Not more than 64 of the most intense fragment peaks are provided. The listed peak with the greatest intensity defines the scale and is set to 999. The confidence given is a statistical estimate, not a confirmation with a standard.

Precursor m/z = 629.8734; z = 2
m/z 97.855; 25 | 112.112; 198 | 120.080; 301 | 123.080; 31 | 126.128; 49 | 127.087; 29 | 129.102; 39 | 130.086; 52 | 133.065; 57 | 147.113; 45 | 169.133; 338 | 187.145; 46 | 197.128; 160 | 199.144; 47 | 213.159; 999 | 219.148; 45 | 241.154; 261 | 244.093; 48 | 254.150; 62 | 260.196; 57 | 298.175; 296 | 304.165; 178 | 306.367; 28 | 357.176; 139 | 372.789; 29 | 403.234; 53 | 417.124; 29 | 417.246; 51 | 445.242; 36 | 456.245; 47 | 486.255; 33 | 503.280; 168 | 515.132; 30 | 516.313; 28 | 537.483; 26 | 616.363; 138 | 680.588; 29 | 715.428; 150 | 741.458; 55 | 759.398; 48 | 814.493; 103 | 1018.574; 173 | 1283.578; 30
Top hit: [+26.0157]-TLGFVVINEIK [moderate, 80%]
Observed mass: 1257.732 Da
Marked peaks: 147.11 -> y1, 260.20 -> y2, 503.28 -> y4, 616.36 -> y5, 715.43 -> y6, 814.49 -> y7, 1018.57 -> y9, 241.15 -> b2, 298.18 -> b3, 445.24 -> b4, 129.10 -> y1-H2O, 130.09 -> y1-NH3, 486.26 -> y4-NH3, 213.16 -> a2, 417.25 -> a4, 199.14 -> internal VV, 244.09 -> internal NE, 304.17 -> internal GFV, 357.18 -> internal INE, 403.23 -> internal GFVV, 456.25 -> internal VINE, 120.08 -> imm F

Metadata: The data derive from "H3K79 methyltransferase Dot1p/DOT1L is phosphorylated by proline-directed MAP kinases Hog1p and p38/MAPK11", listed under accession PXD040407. The sample comes from Saccharomyces cerevisiae. Proteins were subjected to digestion with trypsin. Instrument: Q Exactive HF.